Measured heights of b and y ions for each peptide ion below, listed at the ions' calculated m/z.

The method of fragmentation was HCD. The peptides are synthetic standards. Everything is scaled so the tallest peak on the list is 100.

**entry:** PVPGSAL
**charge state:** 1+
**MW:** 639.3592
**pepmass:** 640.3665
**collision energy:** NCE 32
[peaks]
197.128 | 4 b2
203.139 | 2 y2
290.171 | 3 y3
347.193 | 3 y4
444.245 | 100 y5
509.272 | 1 b6
543.314 | 3 y6

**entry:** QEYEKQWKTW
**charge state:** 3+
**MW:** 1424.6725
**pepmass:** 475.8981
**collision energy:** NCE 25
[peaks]
205.097 | 30 y1
258.108 | 8 b2
306.145 | 28 y2
374.692 | 8 y5++
434.240 | 19 y3
438.740 | 37 y6++
503.261 | 32 y7++
584.793 | 100 y8++
611.299 | 22 b9++
620.319 | 41 y4
649.314 | 17 y9++
678.309 | 12 b5
748.378 | 23 y5
876.473 | 6 y6

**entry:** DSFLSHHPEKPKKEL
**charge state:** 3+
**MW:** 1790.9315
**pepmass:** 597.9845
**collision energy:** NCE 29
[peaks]
132.102 | 14 y1
203.066 | 24 b2
350.135 | 19 b3
389.239 | 10 y3
463.219 | 5 b4
484.792 | 48 y8++
525.736 | 5 b9++
553.322 | 24 y9++
589.783 | 19 b10++
614.387 | 19 y5
621.851 | 19 y10++
665.367 | 100 y11++
687.310 | 5 b6
702.357 | 10 b12++
721.909 | 86 y12++
766.404 | 14 b13++
795.444 | 52 y13++
824.369 | 14 b7
968.578 | 33 y8

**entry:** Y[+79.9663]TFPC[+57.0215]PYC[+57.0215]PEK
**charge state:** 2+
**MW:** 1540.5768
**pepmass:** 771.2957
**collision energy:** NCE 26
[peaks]
147.113 | 9 y1
345.085 | 18 b2
373.208 | 15 y3
477.196 | 3 y7++
492.153 | 3 b3
525.723 | 55 y8++
533.239 | 3 y4
599.257 | 48 y9++
793.355 | 38 y6
953.386 | 12 y7
1050.438 | 100 y8
1197.507 | 7 y9

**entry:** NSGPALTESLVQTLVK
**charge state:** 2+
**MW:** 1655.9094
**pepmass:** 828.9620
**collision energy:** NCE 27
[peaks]
147.113 | 7 y1
202.082 | 17 b2
246.181 | 9 y2
259.104 | 7 b3
356.156 | 2 b4
359.265 | 6 y3
427.194 | 10 b5
460.313 | 13 y4
540.278 | 19 b6
588.372 | 17 y5
641.325 | 6 b7
687.440 | 18 y6
699.914 | 49 y13++
728.424 | 34 y14++
770.368 | 2 b8
771.940 | 6 y15++
800.524 | 10 y7
857.400 | 1 b9
887.556 | 28 y8
970.484 | 1 b10
1016.599 | 35 y9
1069.552 | 2 b11
1117.646 | 100 y10
1197.611 | 1 b12
1230.730 | 27 y11
1301.767 | 6 y12
1398.820 | 14 y13
1455.842 | 5 y14

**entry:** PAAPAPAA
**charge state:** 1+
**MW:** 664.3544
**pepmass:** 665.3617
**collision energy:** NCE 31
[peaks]
169.097 | 26 b2
240.134 | 41 b3
258.145 | 100 y3
337.187 | 34 b4
408.224 | 44 b5
426.235 | 42 y5
497.272 | 16 y6
576.314 | 9 b7

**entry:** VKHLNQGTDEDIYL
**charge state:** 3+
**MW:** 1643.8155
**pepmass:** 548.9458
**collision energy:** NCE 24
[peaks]
132.102 | 42 y1
228.171 | 2 b2
295.165 | 56 y2
478.314 | 2 b4
497.259 | 4 b9++
561.781 | 4 b10++
592.357 | 1 b5
619.294 | 100 b11++
675.836 | 92 b12++
720.415 | 1 b6
757.368 | 30 b13++
1237.581 | 9 b11
1350.665 | 3 b12

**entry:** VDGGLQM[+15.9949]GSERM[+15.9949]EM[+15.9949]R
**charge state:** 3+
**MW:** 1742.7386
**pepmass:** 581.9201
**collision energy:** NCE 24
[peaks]
215.103 | 28 b2
272.124 | 3 b3
322.154 | 1 y2
329.146 | 2 b4
442.230 | 2 b5
514.218 | 7 y8++
587.736 | 14 y9++
651.765 | 36 y10++
708.307 | 12 y11++
736.818 | 10 y12++
765.329 | 100 y13++
822.842 | 78 y14++

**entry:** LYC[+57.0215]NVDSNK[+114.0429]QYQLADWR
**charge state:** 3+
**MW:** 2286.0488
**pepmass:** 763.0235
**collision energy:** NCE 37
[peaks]
175.119 | 10 y1
277.155 | 8 b2
361.198 | 100 y2
437.185 | 4 b3
476.225 | 8 y3
547.262 | 13 y4
551.228 | 1 b4
650.297 | 2 b5
660.346 | 17 y5
661.336 | 4 y9++
788.405 | 14 y6
951.468 | 23 y7
1079.527 | 11 y8
1321.665 | 3 y9
1435.708 | 1 y10
1522.740 | 2 y11
1637.767 | 2 y12